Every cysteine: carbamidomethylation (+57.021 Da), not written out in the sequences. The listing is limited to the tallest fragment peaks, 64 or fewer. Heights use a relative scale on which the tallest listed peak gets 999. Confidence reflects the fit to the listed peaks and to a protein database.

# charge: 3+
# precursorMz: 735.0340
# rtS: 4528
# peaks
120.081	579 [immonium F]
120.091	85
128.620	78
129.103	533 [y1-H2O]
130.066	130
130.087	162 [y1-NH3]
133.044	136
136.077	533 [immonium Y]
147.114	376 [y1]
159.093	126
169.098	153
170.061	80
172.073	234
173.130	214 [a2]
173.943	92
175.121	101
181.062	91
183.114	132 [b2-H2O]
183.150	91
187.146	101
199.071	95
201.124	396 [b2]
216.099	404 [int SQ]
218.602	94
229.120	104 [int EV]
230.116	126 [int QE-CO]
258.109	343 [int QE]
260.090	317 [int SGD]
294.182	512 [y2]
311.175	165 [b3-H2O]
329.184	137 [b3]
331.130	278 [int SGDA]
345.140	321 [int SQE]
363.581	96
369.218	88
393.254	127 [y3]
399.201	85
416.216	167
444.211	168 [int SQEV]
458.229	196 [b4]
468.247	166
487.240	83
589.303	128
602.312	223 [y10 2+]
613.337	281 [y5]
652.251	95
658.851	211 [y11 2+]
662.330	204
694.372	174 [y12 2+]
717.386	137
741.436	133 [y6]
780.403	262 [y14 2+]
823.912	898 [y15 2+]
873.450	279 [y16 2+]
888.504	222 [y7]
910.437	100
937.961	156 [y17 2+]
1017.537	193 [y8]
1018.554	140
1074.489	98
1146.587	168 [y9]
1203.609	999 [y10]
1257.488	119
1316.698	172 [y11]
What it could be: {"ISQEVSGDALGEEFKGYVFK": "50%", "LSQEVSGDALGEEFKGYVFK": "50%"}
I/L variants: identical fragment masses.
Measured neutral mass: 2202.080 Da

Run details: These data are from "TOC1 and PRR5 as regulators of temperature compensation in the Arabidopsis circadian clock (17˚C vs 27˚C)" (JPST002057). The biological material was derived from Arabidopsis thaliana. Digestion was done with trypsin. Fragmentation by HCD; spectra measured on Orbitrap Exploris 480.